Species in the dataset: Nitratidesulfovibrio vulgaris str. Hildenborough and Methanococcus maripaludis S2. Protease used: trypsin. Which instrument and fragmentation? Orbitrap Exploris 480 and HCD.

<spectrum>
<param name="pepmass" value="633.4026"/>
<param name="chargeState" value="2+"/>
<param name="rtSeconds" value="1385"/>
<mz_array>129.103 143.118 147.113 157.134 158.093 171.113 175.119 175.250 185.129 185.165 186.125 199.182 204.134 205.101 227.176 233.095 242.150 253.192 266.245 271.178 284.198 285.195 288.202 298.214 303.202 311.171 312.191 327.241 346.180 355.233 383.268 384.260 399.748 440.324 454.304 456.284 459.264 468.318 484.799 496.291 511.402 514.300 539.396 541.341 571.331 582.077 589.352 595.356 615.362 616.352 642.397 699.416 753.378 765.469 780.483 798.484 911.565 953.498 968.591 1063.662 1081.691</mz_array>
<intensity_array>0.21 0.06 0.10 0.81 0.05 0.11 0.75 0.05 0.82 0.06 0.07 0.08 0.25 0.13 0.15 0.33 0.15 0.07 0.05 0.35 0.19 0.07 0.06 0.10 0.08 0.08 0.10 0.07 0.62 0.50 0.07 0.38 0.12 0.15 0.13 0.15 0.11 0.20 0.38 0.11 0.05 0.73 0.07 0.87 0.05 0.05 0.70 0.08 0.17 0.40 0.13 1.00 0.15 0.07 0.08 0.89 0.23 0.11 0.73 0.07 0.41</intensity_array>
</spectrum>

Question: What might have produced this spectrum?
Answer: AILGLVGKPNVGK
Estimated confidence: almost certain, 99%

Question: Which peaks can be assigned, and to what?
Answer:
mz,ion
129.103,y1-H2O
143.118,LG-CO internal
147.113,y1
157.134,a2
171.113,LG internal
185.129,b2
186.125,y2-H2O
199.182,IL-CO internal
204.134,y2
227.176,IL internal
284.198,ILG internal
285.195,y3-H2O
298.214,b3
303.202,y3
311.171,PNV internal
327.241,a4
355.233,b4
383.268,LGLV internal
399.748,y8 2+
440.324,a5
456.284,y9 2+
468.318,b5
484.799,y10 2+
514.300,y5
541.341,y11 2+
642.397,y6
699.416,y7
798.484,y8
911.565,y9
968.591,y10

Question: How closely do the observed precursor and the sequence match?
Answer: Theory gives m/z 633.4006; the error is then +3.1 ppm.